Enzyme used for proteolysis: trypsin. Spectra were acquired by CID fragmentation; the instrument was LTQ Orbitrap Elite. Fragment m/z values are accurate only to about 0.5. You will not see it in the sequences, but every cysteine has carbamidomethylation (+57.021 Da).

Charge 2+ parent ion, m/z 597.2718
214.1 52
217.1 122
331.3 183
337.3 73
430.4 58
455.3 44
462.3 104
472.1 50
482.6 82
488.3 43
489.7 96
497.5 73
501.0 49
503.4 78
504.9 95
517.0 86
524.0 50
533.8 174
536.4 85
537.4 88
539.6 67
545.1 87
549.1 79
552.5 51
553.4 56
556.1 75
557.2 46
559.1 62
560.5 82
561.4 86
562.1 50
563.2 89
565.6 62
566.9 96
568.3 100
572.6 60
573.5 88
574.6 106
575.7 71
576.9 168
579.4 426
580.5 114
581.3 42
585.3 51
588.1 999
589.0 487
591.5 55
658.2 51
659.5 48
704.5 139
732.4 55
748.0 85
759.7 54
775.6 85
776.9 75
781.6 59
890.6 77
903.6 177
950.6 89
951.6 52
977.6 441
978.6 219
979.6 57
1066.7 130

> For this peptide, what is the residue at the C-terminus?
K (lysine).

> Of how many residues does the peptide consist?
Its length is 11 residues.

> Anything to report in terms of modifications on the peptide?
None.

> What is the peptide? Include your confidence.
SESDALEMSPK
Confidence: very high, 99%
Competing matches: none close

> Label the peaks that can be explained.
217.1 is b2; 331.3 is y3; 462.3 is y4; 472.1 is b5-18; 545.1 is y10-18(2+); 585.3 is b6-18; 588.1 is precursor-18(2+); 591.5 is y5; 704.5 is y6; 732.4 is b7; 775.6 is y7; 890.6 is y8; 950.6 is b9; 951.6 is b9 13C; 977.6 is y9; 978.6 is y9 13C

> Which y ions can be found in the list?
y3, y4, y5, y6, y7, y8 and y9.